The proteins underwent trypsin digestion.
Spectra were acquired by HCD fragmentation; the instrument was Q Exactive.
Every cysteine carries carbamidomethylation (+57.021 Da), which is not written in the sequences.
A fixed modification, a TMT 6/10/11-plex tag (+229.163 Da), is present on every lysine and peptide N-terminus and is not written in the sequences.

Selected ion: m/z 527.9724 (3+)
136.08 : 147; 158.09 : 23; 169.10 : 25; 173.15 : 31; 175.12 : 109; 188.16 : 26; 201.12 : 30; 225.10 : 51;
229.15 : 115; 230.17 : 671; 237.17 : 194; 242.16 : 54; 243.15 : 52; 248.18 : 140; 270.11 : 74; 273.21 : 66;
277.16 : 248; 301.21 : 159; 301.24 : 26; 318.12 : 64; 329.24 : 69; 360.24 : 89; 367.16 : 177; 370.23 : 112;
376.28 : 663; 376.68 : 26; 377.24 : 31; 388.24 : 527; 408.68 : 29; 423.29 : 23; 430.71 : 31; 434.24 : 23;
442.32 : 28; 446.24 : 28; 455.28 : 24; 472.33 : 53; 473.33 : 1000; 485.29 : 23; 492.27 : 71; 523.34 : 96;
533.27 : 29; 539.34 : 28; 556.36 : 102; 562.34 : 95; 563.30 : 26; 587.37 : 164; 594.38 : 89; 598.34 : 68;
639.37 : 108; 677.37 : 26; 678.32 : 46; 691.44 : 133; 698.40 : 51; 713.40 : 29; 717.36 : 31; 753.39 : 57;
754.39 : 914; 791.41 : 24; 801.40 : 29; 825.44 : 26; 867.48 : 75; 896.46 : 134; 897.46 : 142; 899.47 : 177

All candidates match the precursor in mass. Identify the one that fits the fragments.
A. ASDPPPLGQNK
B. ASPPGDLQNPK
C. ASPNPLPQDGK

B, ASPPGDLQNPK. How many b and y ions match? 3 for A, 10 for B and 4 for C.

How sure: 0.99
Annotated peaks:
ion	m/z
intact tag	230.17
y2 2+	237.17
int PGD	270.11
a1	273.21
b1	301.21
a2	360.24
int PPGD	367.16
b2-H2O	370.23
y1	376.28
b2	388.24
y2	473.33
b3	485.29
y3	587.37
b5	639.37
y4-NH3	698.40
b6	754.39
b7	867.48